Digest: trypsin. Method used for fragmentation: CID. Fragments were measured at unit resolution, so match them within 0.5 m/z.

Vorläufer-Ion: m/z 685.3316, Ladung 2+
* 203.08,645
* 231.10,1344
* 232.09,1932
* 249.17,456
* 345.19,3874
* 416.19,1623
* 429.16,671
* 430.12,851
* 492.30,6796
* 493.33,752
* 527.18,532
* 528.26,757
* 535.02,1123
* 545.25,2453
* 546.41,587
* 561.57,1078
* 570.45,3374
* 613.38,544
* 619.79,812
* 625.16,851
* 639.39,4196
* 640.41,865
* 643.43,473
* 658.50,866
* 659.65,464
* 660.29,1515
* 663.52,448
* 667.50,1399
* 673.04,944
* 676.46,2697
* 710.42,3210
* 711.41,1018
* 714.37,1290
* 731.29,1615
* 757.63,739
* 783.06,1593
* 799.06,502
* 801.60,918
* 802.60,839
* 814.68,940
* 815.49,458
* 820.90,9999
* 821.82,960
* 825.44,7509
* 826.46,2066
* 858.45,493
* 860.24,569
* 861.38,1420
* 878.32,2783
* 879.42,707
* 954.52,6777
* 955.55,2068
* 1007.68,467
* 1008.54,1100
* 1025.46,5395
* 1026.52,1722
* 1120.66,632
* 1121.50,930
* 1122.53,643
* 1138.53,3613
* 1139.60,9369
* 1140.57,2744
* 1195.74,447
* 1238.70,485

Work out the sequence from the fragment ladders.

The neutral mass is 1368.649 Da for the 2+ precursor at m/z 685.3316.

The y series goes from the C-terminus, and its starting value is water plus a proton (19.018):
y2 232.09: +213.07 = perhaps G + R, or N + V (order unknown)
y4 492.30: +260.21 = perhaps E + M, or F + L/I, or L/I + M(+15.99), or P + Y (order unknown)
y5 639.39: +147.09 = F
y6 710.42: +71.03 = A
y7 825.44: +115.02 = D
y8 954.52: +129.08 = E
y10 1139.60: +185.08 = perhaps A + N, or G + K/Q (order unknown)
y11 1238.70: +99.10 = V
Final y -> MH+: 130.96 = M

We read the b series from the N-terminus, starting from a proton (1.007):
b2 231.10: +230.09 = perhaps D + D, or E + T, or M + V (order unknown)
b4 416.19: +185.09 = perhaps A + N, or G + K/Q (order unknown)
b5 545.25: +129.06 = E
b6 660.29: +115.04 = D
b7 731.29: +71.00 = A
b8 878.32: +147.03 = F
b10 1138.53: +260.21 = perhaps E + M, or F + L/I, or L/I + M(+15.99), or P + Y (order unknown)
b11 1195.74: +57.21 = G
From: last b ion; to: whole peptide (MH+ - H2O); difference: 155.91 = R

Partial sequence: MV<gap 185.09>EDAF<gap 260.21>GR.

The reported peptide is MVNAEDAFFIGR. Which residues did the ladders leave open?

185.09 = NA (calculated 185.080)
260.21 = FI (calculated 260.152)
The peptide's calculated mass is 1368.650 Da.

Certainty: almost certain
Ion assignments: {"a2": 203.08, "b2": 231.10, "y2": 232.09, "y3 or b3": 345.19, "b4": 416.19, "y4": 492.30, "y4+i": 493.33, "b5-H2O": 527.18, "b5-NH3": 528.26, "b5": 545.25, "b5+i": 546.41, "y10^2": 570.45, "y11^2": 619.79, "y5": 639.39, "y5+i": 640.41, "b6": 660.29, "precursor-H2O^2": 676.46, "y6": 710.42, "y6+i": 711.41, "b7-NH3": 714.37, "b7": 731.29, "y7": 825.44, "y7+i": 826.46, "b8-H2O": 860.24, "b8-NH3": 861.38, "b8": 878.32, "b8+i": 879.42, "y8": 954.52, "y8+i": 955.55, "y9-NH3": 1008.54, "y9 or b9": 1025.46, "b10-H2O": 1120.66, "b10-NH3 or y10-H2O": 1121.50, "b10": 1138.53, "y10": 1139.60, "y10+i": 1140.57, "b11": 1195.74, "y11": 1238.70}